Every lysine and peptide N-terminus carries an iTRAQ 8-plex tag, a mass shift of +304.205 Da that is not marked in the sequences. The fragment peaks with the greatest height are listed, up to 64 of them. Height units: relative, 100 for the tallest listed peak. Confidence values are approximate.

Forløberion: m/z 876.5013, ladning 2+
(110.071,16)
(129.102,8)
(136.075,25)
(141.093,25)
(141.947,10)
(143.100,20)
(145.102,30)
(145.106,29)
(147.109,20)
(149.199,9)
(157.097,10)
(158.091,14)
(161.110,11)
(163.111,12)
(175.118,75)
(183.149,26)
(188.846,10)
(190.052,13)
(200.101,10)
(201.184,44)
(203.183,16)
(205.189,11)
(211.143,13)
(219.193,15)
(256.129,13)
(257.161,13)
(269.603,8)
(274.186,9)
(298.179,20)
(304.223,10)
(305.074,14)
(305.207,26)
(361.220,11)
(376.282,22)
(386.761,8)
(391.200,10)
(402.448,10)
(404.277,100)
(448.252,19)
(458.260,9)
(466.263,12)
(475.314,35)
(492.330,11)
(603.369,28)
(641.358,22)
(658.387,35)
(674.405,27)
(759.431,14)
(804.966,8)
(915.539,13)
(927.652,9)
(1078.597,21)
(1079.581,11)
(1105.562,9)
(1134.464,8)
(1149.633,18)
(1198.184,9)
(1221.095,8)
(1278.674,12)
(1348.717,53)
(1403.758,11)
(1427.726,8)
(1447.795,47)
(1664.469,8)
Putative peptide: VAQAYGVTPISSVR
Estimated confidence: 99%
Mods: only the fixed ones; Chemical formula: C71[13C]7H130N21[15N]O23; Matched intensity: 52%; Bond coverage: 11 of 13; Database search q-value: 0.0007; Protein: Peptidase M24 domain-containing protein (PTTT1_LOCUS14708, A0A8J9S3K0); Position in protein: 80-93; Protein's organism: Phaeodactylum tricornutum; Precursor neutral mass: 1750.988 Da
Fragment annotation: 175.118 y1, 274.186 y2, 361.220 y3, 448.252 y4, 658.387 y6, 759.431 y7, 915.539 y9, 458.260 y9^2, 1078.597 y10, 1149.633 y11, 1348.717 y13, 404.277 b1, 475.314 b2, 603.369 b3, 674.405 b4, 158.091 y1-17, 257.161 y2-17, 641.358 y6-17, 376.282 a1, 129.102 internal-GV-28, 157.097 internal-GV, 183.149 internal-PI-28, 200.101 internal-AQ, 211.143 internal-PI, 136.075 imm(Y)

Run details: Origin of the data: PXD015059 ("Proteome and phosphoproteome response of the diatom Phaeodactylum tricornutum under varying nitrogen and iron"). Species: Phaeodactylum tricornutum. Sample details: material: cells. Peptides were generated by digestion with trypsin. Run on LTQ Orbitrap Velos.